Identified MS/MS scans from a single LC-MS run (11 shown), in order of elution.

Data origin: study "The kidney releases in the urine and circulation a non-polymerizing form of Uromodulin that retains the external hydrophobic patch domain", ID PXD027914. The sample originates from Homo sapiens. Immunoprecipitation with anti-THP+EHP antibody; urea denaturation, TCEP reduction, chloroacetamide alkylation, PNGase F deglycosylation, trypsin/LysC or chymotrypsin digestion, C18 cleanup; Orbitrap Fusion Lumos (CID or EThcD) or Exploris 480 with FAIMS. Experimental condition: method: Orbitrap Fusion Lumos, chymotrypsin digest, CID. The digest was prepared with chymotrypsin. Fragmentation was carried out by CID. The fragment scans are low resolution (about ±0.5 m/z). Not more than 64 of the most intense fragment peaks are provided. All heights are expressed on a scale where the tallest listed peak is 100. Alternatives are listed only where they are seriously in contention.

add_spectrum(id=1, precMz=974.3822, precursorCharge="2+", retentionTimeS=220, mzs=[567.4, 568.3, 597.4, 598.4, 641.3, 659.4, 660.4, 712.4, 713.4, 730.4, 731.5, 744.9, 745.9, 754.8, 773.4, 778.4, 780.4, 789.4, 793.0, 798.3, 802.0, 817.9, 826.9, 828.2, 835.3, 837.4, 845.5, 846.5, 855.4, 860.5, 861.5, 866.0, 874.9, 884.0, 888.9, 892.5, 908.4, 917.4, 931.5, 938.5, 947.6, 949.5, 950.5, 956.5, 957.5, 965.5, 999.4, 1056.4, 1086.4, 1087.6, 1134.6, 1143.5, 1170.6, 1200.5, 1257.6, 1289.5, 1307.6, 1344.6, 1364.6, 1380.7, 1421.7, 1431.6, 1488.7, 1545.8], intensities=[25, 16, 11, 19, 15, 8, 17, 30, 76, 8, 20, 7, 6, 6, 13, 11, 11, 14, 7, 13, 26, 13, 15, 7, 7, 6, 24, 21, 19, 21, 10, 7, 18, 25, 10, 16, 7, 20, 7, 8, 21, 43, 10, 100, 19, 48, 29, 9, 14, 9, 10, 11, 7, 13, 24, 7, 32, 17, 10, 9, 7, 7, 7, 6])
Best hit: GGGSSGGGSSGGGHGGGHGGSSGGGY
Assignment confidence: 0.99
Mass error: +0.6 ppm | Cleavages seen: 23 of 25 | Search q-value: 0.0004
Ions assigned: y8 at 641.3, b11-H2O at 730.4, y19++ at 744.9, y20++ at 773.4, y9 at 778.4, y21-H2O++ at 793.0, b22++ at 798.3, y21++ at 802.0, b23++ at 826.9, y10 at 835.3, y22++ at 845.5, b24++ at 855.4, b25++ at 884.0, y23++ at 888.9, y11 at 892.5, y24-H2O++ at 908.4, y24++ at 917.4, y12-H2O at 931.5, y12 at 949.5, y12 13C at 950.5, prec-H2O++ at 965.5, b14 at 999.4, b15 at 1056.4, y13 at 1086.4, y13 13C at 1087.6, y14 at 1143.5, b17 at 1170.6, y15 at 1200.5, y16 at 1257.6, b18-H2O at 1289.5, b18 at 1307.6, y17 at 1344.6, b19 at 1364.6, b20 at 1421.7, y18 at 1431.6, y19 at 1488.7

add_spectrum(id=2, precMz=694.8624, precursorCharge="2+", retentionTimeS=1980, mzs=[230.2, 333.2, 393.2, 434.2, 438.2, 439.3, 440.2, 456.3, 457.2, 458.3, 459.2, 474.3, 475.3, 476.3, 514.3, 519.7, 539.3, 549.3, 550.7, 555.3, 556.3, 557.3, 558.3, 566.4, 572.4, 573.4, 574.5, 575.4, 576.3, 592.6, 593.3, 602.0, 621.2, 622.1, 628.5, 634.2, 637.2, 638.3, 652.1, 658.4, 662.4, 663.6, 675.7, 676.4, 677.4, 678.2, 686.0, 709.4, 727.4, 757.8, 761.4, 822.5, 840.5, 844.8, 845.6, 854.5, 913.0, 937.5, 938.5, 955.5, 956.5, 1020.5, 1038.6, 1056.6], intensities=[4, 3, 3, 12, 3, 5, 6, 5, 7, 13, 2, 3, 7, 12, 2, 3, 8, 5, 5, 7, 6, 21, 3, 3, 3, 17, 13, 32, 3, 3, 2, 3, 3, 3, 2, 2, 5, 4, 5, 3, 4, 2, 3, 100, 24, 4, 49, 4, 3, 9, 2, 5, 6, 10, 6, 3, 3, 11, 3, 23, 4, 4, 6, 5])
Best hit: EQQNKVLDTKW
Assignment confidence: 0.99
Mass error: +0.5 ppm | Cleavages seen: 5 of 10 | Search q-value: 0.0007
Ions assigned: a2 at 230.2, y2 at 333.2, y3 at 434.2, y4 at 549.3, y9-H2O++ at 557.3, b5 at 628.5, y5 at 662.4, y5 13C at 663.6, prec-H2O++ at 686.0, b6-H2O at 709.4, b6 at 727.4, y6 at 761.4, b7-H2O at 822.5, b7 at 840.5, b8-H2O at 937.5, b8 at 955.5, b8 13C at 956.5, b9-H2O at 1038.6, b9 at 1056.6

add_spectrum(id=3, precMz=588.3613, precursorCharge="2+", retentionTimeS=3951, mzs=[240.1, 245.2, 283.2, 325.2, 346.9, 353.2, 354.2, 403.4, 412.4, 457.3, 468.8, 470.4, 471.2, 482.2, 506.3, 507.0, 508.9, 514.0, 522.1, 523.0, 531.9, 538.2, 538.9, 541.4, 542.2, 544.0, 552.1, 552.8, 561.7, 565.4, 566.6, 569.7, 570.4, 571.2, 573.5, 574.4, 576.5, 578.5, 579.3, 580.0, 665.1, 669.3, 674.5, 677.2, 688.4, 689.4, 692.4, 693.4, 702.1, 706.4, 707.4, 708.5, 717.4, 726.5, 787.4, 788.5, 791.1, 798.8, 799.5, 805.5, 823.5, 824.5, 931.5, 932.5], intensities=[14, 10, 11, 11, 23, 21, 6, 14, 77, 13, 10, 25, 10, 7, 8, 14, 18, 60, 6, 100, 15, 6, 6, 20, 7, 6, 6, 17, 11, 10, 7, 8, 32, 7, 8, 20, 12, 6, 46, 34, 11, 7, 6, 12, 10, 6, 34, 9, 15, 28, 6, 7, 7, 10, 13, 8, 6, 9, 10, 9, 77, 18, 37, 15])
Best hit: [Gln->pyro-Glu]-QQLPGKAPKLL
Assignment confidence: 0.99
Mass error: +0.6 ppm | Cleavages seen: 8 of 10 | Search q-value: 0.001
Ions assigned: b2 at 240.1, y2 at 245.2, a3 at 325.2, b3 at 353.2, b3 13C at 354.2, y8++ at 412.4, y4 at 470.4, y4 13C at 471.2, b10++ at 523.0, y5 at 541.4, prec-H2O++ at 579.3, y6 at 669.3, b7-H2O at 688.4, b7 at 706.4, b7 13C at 707.4, y7-H2O at 708.5, y7 at 726.5, y8 at 823.5, y8 13C at 824.5, b9 at 931.5, b9 13C at 932.5

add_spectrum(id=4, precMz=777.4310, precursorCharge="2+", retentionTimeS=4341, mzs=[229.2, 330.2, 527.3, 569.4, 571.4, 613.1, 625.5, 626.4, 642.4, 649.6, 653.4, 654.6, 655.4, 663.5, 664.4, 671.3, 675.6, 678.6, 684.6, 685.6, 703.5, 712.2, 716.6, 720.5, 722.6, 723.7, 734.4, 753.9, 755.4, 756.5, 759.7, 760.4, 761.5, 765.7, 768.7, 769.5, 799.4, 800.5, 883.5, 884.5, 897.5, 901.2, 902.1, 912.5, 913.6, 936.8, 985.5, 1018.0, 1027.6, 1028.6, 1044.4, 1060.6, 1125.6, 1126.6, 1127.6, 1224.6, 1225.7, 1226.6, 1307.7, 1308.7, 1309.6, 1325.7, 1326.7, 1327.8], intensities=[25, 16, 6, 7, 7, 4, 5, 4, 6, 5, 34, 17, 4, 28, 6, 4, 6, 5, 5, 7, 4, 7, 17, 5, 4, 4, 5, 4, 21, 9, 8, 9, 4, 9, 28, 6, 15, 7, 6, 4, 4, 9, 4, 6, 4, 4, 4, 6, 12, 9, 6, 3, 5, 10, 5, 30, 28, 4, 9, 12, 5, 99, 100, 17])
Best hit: LAGGEVDLKNQVTPL
Assignment confidence: 0.99
Mass error: +0.9 ppm | Cleavages seen: 8 of 14 | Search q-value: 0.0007
Ions assigned: y2 at 229.2, y3 at 330.2, b6 at 527.3, b7 at 642.4, y6-H2O at 653.4, b13++ at 663.5, y6 at 671.3, b8 at 755.4, b8 13C at 756.5, prec-H2O++ at 768.7, y7 at 799.4, y7 13C at 800.5, b9 at 883.5, b9 13C at 884.5, y8 at 912.5, y8 13C at 913.6, y9 at 1027.6, y9 13C at 1028.6, b11 at 1125.6, y10 at 1126.6, y10 13C at 1127.6, b12 at 1224.6, b12 13C at 1225.7, b13-H2O at 1307.7, b13-NH3 at 1308.7, b13-NH3 13C at 1309.6, b13 at 1325.7, b13 13C at 1326.7

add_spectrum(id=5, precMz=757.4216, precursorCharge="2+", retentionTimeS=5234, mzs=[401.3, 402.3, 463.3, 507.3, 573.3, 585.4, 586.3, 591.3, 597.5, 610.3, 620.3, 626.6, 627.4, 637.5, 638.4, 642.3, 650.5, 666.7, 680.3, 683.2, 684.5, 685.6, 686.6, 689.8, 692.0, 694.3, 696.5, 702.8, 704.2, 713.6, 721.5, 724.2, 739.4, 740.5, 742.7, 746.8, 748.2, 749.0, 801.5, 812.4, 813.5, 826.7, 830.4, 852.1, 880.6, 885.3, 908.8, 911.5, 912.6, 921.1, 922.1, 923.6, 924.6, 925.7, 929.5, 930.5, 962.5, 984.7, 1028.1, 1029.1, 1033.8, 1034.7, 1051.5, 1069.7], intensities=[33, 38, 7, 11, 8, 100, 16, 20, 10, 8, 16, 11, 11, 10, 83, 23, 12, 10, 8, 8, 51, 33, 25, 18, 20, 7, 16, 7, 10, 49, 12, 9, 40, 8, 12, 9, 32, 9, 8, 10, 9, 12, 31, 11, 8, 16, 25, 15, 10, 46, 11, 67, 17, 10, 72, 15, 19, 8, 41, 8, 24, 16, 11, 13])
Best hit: VFTDQPAAVPRVTL
Assignment confidence: 0.90
Mass error: -0.9 ppm | Cleavages seen: 4 of 13 | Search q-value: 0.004
Ions assigned: b4 at 463.3, b5-H2O at 573.3, y5 at 585.4, y5 13C at 586.3, b5 at 591.3, y6 at 684.5, prec-H2O++ at 748.2, b8-H2O at 812.4, b8 at 830.4, b9-H2O at 911.5, b9-H2O 13C at 912.6, y9 at 923.6, y9 13C at 924.6, b9 at 929.5, b9 13C at 930.5, y10 at 1051.5

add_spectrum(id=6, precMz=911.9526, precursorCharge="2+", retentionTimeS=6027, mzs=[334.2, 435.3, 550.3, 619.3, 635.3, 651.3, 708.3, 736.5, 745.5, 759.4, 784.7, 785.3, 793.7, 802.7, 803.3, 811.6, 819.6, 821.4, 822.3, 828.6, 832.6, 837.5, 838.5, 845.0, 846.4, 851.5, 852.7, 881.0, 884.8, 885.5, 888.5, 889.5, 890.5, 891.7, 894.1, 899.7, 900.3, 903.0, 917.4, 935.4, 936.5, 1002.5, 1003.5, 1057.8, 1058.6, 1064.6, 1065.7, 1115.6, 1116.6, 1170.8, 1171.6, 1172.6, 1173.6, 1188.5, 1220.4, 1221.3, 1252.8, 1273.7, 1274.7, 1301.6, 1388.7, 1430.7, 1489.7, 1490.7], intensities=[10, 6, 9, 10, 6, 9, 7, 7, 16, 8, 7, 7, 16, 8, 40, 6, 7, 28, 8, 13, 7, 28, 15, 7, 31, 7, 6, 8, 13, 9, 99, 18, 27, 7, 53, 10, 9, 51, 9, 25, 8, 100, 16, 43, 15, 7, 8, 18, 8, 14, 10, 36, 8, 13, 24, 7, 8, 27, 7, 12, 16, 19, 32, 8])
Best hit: FWTDTGINPRIESSSL
Assignment confidence: 0.99
Mass error: +0.5 ppm | Cleavages seen: 12 of 15 | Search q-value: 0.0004
Ions assigned: b2 at 334.2, b3 at 435.3, b4 at 550.3, y6 at 635.3, b5 at 651.3, b6 at 708.3, y14-H2O++ at 736.5, y14++ at 745.5, b13++ at 759.4, b7-H2O at 803.3, b7 at 821.4, b7 13C at 822.3, b15++ at 846.4, y8 at 888.5, y8 13C at 889.5, prec-H2O++ at 903.0, b8-H2O at 917.4, b8 at 935.4, b8 13C at 936.5, y9 at 1002.5, y9 13C at 1003.5, y10 at 1115.6, y10 13C at 1116.6, y11 at 1172.6, y11 13C at 1173.6, b10 at 1188.5, y12 at 1273.7, y12 13C at 1274.7, b11 at 1301.6, y13 at 1388.7, b12 at 1430.7, y14 at 1489.7, y14 13C at 1490.7

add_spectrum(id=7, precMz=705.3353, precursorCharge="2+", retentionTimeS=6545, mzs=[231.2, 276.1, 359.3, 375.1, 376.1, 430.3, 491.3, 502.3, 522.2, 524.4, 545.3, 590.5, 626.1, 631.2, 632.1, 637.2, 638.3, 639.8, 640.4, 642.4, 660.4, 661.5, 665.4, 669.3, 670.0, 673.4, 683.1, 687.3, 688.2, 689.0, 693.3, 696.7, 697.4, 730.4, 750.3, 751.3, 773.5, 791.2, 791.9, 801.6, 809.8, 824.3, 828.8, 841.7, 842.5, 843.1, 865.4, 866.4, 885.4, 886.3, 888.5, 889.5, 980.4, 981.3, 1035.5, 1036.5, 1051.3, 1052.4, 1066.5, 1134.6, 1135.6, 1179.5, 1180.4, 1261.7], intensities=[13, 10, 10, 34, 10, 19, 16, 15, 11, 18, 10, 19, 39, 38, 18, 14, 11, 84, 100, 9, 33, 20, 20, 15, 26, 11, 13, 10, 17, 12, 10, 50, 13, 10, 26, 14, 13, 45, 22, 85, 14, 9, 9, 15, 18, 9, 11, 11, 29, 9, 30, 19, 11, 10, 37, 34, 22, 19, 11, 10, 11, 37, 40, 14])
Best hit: C[Carbamidomethyl]DVFDIDDAKVL
Assignment confidence: 0.99
Mass error: +1.1 ppm | Cleavages seen: 10 of 11 | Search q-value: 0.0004
Ions assigned: y2 at 231.2, b2 at 276.1, y3 at 359.3, b3 at 375.1, b3 13C at 376.1, y4 at 430.3, b4 at 522.2, y5 at 545.3, b5 at 637.2, b11++ at 639.8, y6-H2O at 642.4, y6 at 660.4, prec-H2O++ at 696.7, b6 at 750.3, b6 13C at 751.3, y7 at 773.5, b7 at 865.4, y8 at 888.5, y8 13C at 889.5, b8 at 980.4, y9 at 1035.5, b9 at 1051.3, y10 at 1134.6, b10 at 1179.5

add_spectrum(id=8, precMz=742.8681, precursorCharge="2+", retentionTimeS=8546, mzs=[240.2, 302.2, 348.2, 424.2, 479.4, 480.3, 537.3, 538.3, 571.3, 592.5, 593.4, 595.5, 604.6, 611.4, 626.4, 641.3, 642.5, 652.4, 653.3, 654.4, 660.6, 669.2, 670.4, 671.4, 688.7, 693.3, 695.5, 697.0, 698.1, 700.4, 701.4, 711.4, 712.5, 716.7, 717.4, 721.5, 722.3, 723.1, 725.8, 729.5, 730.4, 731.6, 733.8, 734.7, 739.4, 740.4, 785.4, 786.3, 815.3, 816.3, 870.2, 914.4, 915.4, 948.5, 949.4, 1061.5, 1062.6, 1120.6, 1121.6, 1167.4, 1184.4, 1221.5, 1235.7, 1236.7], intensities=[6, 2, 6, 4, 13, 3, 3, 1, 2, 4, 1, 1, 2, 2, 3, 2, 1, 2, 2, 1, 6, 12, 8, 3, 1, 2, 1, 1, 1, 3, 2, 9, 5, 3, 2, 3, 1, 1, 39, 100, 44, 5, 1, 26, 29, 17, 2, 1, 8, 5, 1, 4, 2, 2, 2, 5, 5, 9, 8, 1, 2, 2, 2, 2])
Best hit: ITNEIVDYISGGGF
Assignment confidence: 0.90
Mass error: +1.5 ppm | Cleavages seen: 5 of 13 | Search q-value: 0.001
Ions assigned: y5 at 424.2, y6 at 537.3, y6 13C at 538.3, b5 at 571.3, b6 at 670.4, b6 13C at 671.4, y7 at 700.4, prec-NH3++ at 734.7, b7 at 785.4, b7 13C at 786.3, y8 at 815.3, y8 13C at 816.3, y9 at 914.4, y9 13C at 915.4, b8 at 948.5, b8 13C at 949.4, b9 at 1061.5, a10 at 1120.6

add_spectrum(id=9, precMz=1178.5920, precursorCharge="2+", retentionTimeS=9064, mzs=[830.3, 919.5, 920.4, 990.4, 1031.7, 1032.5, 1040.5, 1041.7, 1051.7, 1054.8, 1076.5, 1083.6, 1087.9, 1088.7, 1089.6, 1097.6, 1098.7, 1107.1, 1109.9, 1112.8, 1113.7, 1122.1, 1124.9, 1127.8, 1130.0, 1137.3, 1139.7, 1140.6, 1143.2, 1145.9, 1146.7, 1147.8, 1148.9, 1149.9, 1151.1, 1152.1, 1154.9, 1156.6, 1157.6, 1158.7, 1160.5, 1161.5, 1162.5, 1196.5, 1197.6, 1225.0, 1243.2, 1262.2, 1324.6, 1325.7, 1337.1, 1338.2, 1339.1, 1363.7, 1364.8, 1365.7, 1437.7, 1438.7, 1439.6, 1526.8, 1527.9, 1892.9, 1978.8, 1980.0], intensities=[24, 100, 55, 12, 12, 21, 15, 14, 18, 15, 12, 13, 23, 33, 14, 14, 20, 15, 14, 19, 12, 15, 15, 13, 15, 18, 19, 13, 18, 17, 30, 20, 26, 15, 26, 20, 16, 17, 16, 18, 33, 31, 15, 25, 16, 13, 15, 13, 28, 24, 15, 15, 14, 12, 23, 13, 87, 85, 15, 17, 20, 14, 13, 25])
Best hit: TEHVFTDPLGVQIPEDLSPVY
Assignment confidence: 0.90
Mass error: +2.5 ppm | Cleavages seen: 7 of 20 | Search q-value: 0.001
Ions assigned: b7 at 830.3, y8 at 919.5, y8 13C at 920.4, y9 at 1032.5, b9 at 1040.5, b10 at 1097.6, y10 at 1160.5, b11 at 1196.5, b11 13C at 1197.6, b12 at 1324.6, b12 13C at 1325.7, b13 at 1437.7, b13 13C at 1438.7, y14 at 1526.8, y14 13C at 1527.9, b18 at 1978.8

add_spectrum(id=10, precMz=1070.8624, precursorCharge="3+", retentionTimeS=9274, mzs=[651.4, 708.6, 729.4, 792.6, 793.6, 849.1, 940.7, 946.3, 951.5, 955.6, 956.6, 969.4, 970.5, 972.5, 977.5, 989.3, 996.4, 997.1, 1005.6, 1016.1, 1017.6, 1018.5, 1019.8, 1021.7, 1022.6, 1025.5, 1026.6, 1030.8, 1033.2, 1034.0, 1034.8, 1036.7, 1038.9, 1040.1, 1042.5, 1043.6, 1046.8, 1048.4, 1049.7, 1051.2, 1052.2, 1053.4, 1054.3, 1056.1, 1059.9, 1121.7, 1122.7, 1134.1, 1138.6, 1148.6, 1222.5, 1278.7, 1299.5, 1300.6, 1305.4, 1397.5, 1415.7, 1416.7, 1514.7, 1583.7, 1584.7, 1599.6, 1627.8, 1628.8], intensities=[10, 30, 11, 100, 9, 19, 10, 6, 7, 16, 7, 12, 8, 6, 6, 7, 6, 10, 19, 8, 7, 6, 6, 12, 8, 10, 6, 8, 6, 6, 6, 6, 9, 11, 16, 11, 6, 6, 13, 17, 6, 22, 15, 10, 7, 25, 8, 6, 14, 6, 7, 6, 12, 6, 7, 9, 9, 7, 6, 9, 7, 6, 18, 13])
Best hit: SGDSAPVELILSDETLPAPEFSPEPESGRAL
Assignment confidence: 0.90
Mass error: +1.2 ppm | Cleavages seen: 9 of 30 | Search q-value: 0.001
Ions assigned: y13++ at 708.6, y7 at 729.4, y15++ at 792.6, y16++ at 849.1, b10-H2O at 951.5, y9 or y18-NH3++ at 955.6, b10 at 969.4, b10 13C at 970.5, y19++ at 1021.7, y10-NH3 at 1025.5, y10-NH3 13C at 1026.6, y10 at 1042.5, y10 13C at 1043.6, y20-H2O++ at 1056.1, y21++ at 1121.7, y24++ at 1299.5, y26++ at 1397.5, y13 at 1415.7, y13 13C at 1416.7, b15 at 1514.7, y15 at 1583.7, y15 13C at 1584.7, b16 at 1627.8, b16 13C at 1628.8

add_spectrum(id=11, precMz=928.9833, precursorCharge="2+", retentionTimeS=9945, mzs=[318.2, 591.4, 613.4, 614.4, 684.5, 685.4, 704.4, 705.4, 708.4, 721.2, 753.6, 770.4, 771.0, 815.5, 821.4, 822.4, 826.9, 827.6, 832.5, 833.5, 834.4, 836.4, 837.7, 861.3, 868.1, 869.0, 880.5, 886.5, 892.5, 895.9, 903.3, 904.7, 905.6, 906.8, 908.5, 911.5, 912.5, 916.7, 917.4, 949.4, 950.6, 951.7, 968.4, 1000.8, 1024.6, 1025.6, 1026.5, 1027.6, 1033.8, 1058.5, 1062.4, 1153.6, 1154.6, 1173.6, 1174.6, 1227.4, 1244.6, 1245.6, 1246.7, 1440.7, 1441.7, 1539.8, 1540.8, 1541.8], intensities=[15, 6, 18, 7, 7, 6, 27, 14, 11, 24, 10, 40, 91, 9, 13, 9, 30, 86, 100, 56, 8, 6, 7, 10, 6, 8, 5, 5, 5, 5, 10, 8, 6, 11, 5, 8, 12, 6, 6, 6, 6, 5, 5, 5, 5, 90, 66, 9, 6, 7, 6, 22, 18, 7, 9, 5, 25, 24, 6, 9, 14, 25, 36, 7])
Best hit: FFPAQIQPEDAPVVLW
Assignment confidence: 0.99
Mass error: +0.6 ppm | Cleavages seen: 8 of 15 | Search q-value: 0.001
Ions assigned: y2 at 318.2, b5 at 591.4, y5 at 613.4, y5 13C at 614.4, y6 at 684.5, b6 at 704.4, b6 13C at 705.4, b7-NH3 at 815.5, b7 at 832.5, b7 13C at 833.5, b8-H2O at 911.5, b8-NH3 at 912.5, y9 at 1025.6, y9 13C at 1026.5, b9 at 1058.5, y10 at 1153.6, y10 13C at 1154.6, b10 at 1173.6, b11 at 1244.6, b11 13C at 1245.6, b13 at 1440.7, b14 at 1539.8